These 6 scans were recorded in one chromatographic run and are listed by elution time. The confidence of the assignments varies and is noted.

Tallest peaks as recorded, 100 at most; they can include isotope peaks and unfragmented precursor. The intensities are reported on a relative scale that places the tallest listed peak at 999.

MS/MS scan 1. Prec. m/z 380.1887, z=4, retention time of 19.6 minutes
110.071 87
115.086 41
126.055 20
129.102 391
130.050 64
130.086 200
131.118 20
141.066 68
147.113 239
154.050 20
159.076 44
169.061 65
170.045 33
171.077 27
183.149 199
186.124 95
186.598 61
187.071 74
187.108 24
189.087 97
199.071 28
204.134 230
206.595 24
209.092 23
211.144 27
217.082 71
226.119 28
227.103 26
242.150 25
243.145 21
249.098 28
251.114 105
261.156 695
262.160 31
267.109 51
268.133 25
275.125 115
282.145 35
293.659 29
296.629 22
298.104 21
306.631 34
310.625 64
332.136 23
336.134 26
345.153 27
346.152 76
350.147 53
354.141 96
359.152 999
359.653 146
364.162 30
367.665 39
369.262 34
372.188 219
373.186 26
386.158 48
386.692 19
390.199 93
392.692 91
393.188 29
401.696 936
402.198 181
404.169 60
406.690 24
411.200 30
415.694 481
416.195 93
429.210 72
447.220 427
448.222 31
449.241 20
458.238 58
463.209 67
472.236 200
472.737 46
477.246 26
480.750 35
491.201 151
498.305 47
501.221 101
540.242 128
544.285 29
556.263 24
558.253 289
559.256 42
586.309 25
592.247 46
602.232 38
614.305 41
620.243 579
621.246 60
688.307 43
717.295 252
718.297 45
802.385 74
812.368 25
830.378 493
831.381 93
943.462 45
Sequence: SEHHEPIIQGEGGK
How sure: 0.50
Other possibilities: SEHHEPILQGEGGK (0.50)
Mass alone cannot separate the I and L versions.
Precursor neutral mass: 1516.726 Da
Identified fragments for the first candidate: immonium H = 110.071 | y1-H2O = 129.102 | y1-NH3 = 130.086 | y1 = 147.113 | internal GE-CO = 159.076 | internal GE-H2O = 169.061 | internal PI-CO = 183.149 | y2-H2O = 186.124 | y4-H2O²⁺ = 186.598 | internal GE = 187.071 | y2-NH3 = 187.108 | a2 = 189.087 | b2-H2O = 199.071 | y2 = 204.134 | internal EP-H2O = 209.092 | internal PI = 211.144 | b2 = 217.082 | internal EP = 227.103 | internal IQ = 242.150 | y3-H2O = 243.145 | internal EH-H2O = 249.098 | y3 = 261.156 | y3+i = 262.160 | internal EH = 267.109 | internal HH = 275.125 | b5²⁺ = 310.625 | b3-H2O = 336.134 | internal HEP-H2O = 346.152 | b6-H2O²⁺ = 350.147 | b3 = 354.141 | b6²⁺ = 359.152 | b6²⁺+i = 359.653 | internal HEP = 364.162 | y4-H2O = 372.188 | internal EHH-H2O = 386.158 | y4 = 390.199 | internal EHH = 404.169 | b7-H2O²⁺ = 406.690 | b7²⁺ = 415.694 | b7²⁺+i = 416.195 | y5-H2O = 429.210 | y5 = 447.220 | y5+i = 448.222 | a4 = 463.209 | b8²⁺ = 472.236 | b8²⁺+i = 472.737 | internal HEPI = 477.246 | b4 = 491.201 | internal HHEP = 501.221 | b10-NH3²⁺ = 556.263 | y6-NH3 = 558.253 | y6-NH3+i = 559.256 | a5 = 592.247 | b5-H2O = 602.232 | b5 = 620.243 | b5+i = 621.246 | b6 = 717.295 | b6+i = 718.297 | a7 = 802.385 | b7-H2O = 812.368 | b7 = 830.378 | b7+i = 831.381 | b8 = 943.462

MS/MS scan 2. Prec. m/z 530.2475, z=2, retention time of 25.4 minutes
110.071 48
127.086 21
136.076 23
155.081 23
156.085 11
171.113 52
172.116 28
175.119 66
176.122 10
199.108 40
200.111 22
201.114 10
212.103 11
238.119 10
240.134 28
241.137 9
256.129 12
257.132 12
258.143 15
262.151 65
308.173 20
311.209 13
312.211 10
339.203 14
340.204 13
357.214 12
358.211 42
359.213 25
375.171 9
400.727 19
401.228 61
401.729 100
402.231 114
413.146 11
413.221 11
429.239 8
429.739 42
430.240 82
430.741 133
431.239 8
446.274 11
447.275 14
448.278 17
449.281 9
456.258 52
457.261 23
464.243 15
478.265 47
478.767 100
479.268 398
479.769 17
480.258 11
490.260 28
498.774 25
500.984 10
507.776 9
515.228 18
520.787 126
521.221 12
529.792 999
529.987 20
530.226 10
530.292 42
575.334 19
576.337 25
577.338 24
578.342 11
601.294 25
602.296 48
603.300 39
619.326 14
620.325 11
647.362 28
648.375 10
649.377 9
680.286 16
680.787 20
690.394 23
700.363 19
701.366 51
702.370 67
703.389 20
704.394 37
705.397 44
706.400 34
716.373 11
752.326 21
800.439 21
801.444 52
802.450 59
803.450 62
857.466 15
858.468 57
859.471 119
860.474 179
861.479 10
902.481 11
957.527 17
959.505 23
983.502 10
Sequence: IGHPELC[Trioxidation]SR
How sure: 0.40
Precursor neutral mass: 1058.480 Da
Identified fragments: immonium H = 110.071 | b2 = 171.113 | y1 = 175.119 | y1+i = 176.122 | y2 = 262.151 | b3 = 308.173 | y3 = 413.146 | y6 = 752.326

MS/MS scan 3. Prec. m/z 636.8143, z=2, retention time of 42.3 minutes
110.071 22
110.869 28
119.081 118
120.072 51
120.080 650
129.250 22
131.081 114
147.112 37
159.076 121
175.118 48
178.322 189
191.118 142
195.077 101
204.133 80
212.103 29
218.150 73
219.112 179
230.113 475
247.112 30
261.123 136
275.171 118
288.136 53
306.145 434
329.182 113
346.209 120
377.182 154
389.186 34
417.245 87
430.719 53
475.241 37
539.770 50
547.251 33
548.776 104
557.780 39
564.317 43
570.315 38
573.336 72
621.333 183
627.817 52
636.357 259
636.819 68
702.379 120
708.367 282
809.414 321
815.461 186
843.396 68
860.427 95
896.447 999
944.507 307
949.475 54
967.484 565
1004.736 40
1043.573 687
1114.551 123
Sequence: SAFASTSGFAAAGK
How sure: 0.99
Calculated mass: 1271.6146 Da
Precursor neutral mass: 1271.614 Da
Peptide ends: one end was not made by the enzyme
Stretches of unproven order: S1-A2
Identified fragments: immonium F = 120.080 | a2 = 131.081 | y1 = 147.112 | b2 = 159.076 | internal AF-CO = 191.118 | y2 = 204.133 | internal AF = 219.112 | y3 = 275.171 | b3-H2O = 288.136 | b3 = 306.145 | y4-NH3 = 329.182 | y4 = 346.209 | b4 = 377.182 | y5 = 417.245 | y11-H2O²⁺ = 475.241 | b6-H2O = 547.251 | y12-H2O²⁺ = 548.776 | y12²⁺ = 557.780 | y6 = 564.317 | y7 = 621.333 | y8 = 708.367 | y9 = 809.414 | y10 = 896.447 | y11-H2O = 949.475 | y11 = 967.484 | y12 = 1114.551

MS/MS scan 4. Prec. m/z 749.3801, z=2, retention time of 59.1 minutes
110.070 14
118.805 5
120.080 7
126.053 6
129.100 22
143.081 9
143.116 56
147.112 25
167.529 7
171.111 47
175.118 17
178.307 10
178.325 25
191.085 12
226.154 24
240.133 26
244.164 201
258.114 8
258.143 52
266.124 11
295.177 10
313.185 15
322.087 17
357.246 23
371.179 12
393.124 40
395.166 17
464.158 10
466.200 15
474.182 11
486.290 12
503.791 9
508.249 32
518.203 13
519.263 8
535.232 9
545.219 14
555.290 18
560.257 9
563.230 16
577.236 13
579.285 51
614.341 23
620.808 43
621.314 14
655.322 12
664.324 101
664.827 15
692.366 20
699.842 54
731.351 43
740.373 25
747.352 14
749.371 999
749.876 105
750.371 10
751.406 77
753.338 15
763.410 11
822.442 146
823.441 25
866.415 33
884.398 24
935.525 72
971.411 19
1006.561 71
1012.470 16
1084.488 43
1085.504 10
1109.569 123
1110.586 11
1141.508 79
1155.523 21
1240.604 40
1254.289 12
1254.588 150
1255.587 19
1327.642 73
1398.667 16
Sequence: VASMCAIAHQELPK
How sure: 0.99
Calculated mass: 1496.7480 Da
Precursor neutral mass: 1496.746 Da
Stretches of unproven order: none
Identified fragments: immonium H = 110.070 | y1-H2O = 129.100 | a2 = 143.116 | y1 = 147.112 | b2 = 171.111 | y2-H2O = 226.154 | b3-H2O = 240.133 | y2 = 244.164 | b3 = 258.143 | internal HQ = 266.124 | internal SMC = 322.087 | y3 = 357.246 | internal ASMC = 393.124 | internal HQE = 395.166 | internal AHQE = 466.200 | b5-H2O = 474.182 | y4 = 486.290 | y9²⁺ = 503.791 | internal HQEL = 508.249 | a6 = 535.232 | b6-H2O = 545.219 | y10²⁺ = 555.290 | b6 = 563.230 | y5 = 614.341 | y11²⁺ = 620.808 | y11²⁺+i = 621.314 | y12-H2O²⁺ = 655.322 | y12²⁺ = 664.324 | y12²⁺+i = 664.827 | y13²⁺ = 699.842 | precursor-H2O²⁺ = 740.373 | b8 = 747.352 | precursor²⁺ = 749.371 | precursor²⁺+i = 749.876 | precursor²⁺+2i = 750.371 | y6 = 751.406 | y7 = 822.442 | y7+i = 823.441 | b9 = 884.398 | y8 = 935.525 | y9 = 1006.561 | b10 = 1012.470 | y10 = 1109.569 | b11 = 1141.508 | y11 = 1240.604 | b12 = 1254.588 | b12+i = 1255.587 | y12 = 1327.642 | y13 = 1398.667

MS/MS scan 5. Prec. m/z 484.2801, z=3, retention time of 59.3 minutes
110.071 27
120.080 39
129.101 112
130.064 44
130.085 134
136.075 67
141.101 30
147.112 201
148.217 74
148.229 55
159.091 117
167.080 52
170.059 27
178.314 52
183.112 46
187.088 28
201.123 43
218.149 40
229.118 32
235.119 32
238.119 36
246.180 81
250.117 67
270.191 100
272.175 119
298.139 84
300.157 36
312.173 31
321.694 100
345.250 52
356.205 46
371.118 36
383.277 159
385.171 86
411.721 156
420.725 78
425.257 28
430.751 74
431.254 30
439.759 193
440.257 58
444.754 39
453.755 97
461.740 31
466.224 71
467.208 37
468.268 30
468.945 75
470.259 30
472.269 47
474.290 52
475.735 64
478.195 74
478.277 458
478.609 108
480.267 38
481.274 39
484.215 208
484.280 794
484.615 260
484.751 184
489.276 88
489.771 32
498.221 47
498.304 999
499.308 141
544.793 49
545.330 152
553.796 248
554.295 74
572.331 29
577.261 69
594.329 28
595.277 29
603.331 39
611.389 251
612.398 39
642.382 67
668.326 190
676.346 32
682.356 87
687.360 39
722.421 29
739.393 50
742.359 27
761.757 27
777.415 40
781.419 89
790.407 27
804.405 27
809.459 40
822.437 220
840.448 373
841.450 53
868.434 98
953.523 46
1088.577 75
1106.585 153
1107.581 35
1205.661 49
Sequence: RLIDLES[Dehydrated]PAEVVK
How sure: 0.55
Other possibilities: RLIDLE[Dehydrated]SPAEVVK (0.30)
These differ only in where the modification sits.
Precursor neutral mass: 1449.818 Da
Identified fragments for the first candidate: y1-H2O = 129.101 | y1-NH3 = 130.085 | y1 = 147.112 | internal S[Dehydrated]P = 167.080 | internal ID-CO = 201.123 | internal ID = 229.118 | internal S[Dehydrated]PA = 238.119 | y2 = 246.180 | b2 = 270.191 | internal PAE = 298.139 | internal AEV = 300.157 | y6²⁺ = 321.694 | y3 = 345.250 | y7²⁺ = 356.205 | b3 = 383.277 | y8-H2O²⁺ = 411.721 | y8²⁺ = 420.725 | b8-H2O²⁺ = 444.754 | b8²⁺ = 453.755 | y9-H2O²⁺ = 468.268 | y4 = 474.290 | precursor-H2O³⁺ = 478.277 | precursor-H2O³⁺+i = 478.609 | b9-H2O²⁺ = 480.267 | b4-NH3 = 481.274 | precursor³⁺ = 484.280 | precursor³⁺+i = 484.615 | b9²⁺ = 489.276 | b4 = 498.304 | b4+i = 499.308 | b10-H2O²⁺ = 544.793 | y5 = 545.330 | b10²⁺ = 553.796 | b10²⁺+i = 554.295 | b11-H2O²⁺ = 594.329 | b11²⁺ = 603.331 | b5 = 611.389 | b5+i = 612.398 | y6 = 642.382 | b6-H2O = 722.421 | b7 = 809.459 | y8-H2O = 822.437 | y8 = 840.448 | y8+i = 841.450 | y9 = 953.523 | b10-H2O = 1088.577 | b10 = 1106.585 | b10+i = 1107.581 | b11 = 1205.661

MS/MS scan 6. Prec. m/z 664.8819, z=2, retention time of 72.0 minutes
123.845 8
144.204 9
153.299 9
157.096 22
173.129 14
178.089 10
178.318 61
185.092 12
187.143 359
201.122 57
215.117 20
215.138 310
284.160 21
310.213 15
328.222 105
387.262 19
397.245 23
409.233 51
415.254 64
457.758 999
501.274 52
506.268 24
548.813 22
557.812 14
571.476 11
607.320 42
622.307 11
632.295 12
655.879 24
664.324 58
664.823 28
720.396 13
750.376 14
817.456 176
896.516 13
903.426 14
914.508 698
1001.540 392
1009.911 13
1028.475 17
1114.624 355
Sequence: TILSPPLTSRPF
How sure: 0.99
Calculated mass: 1327.7500 Da
Precursor neutral mass: 1327.749 Da
Peptide ends: one end was not made by the enzyme
Stretches of unproven order: T1-I2, S9-F12
Identified fragments: internal SP-CO = 157.096 | internal LS-CO = 173.129 | internal SP = 185.092 | a2 = 187.143 | internal LS = 201.122 | b2 = 215.138 | b3-H2O = 310.213 | b3 = 328.222 | a4 = 387.262 | b4-H2O = 397.245 | y7²⁺ = 409.233 | b4 = 415.254 | y8²⁺ = 457.758 | y9²⁺ = 501.274 | y4 = 506.268 | y10-H2O²⁺ = 548.813 | y10²⁺ = 557.812 | y5 = 607.320 | precursor-H2O²⁺ = 655.879 | y6 = 720.396 | y7 = 817.456 | y8 = 914.508 | y9 = 1001.540 | y10 = 1114.624

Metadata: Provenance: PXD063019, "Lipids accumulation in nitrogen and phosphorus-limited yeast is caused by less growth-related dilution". The study's record names Yarrowia lipolytica and Rhodotorula toruloides. Recorded for this sample: strain: IFO0880; material: cells; method: label-free data-dependent acquisition, Orbitrap Fusion Lumos. The digest was prepared with trypsin. The data were collected using HCD fragmentation.